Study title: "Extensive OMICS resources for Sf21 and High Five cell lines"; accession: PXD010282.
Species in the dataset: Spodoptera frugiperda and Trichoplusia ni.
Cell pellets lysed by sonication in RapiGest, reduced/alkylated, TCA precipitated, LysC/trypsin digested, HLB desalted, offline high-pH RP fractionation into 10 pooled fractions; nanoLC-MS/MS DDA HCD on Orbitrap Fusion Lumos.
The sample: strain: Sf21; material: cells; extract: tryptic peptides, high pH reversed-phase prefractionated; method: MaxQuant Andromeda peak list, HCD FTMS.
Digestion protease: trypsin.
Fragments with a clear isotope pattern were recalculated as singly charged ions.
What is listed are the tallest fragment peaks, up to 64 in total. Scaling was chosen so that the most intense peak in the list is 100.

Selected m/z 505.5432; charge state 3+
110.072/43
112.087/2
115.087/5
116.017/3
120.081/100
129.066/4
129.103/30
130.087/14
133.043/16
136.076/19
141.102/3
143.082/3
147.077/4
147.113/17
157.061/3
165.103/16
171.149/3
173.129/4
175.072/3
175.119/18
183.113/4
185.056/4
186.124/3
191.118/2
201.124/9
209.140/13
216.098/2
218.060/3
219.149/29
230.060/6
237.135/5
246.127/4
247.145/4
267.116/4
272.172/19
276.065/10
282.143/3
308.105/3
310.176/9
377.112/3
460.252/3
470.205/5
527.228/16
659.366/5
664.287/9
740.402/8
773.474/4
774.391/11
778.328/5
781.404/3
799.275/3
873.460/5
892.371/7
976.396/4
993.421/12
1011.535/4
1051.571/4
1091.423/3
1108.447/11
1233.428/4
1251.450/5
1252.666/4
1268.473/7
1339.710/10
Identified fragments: 147.113 = y1, 310.176 = y2, 470.205 = y3, 527.228 = y4, 664.287 = y5, 778.328 = y6, 892.371 = y7, 993.421 = y8, 1108.447 = y9, 1268.473 = y10, 247.145 = b2, 129.103 = y1-H2O, 130.087 = y1-NH3, 147.077 = y2-NH3++, 976.396 = y8-NH3, 1091.423 = y9-NH3, 1251.450 = y10-NH3, 219.149 = a2, 216.098 = internal-TN, 218.060 = internal-GC[+57.0215], 276.065 = internal-C[+57.0215]D, 308.105 = internal-FC[+57.0215], 377.112 = internal-C[+57.0215]DT, 110.072 = imm H, 120.081 = imm F, 133.043 = imm C(cam), 136.076 = imm Y
First choice: VFC[+57.0215]DTNNHGC[+57.0215]YK, probability 0.99
Bond coverage: 10 of 11
Neutral mass: 1513.608 Da
Residues the ladder does not order: V1-F2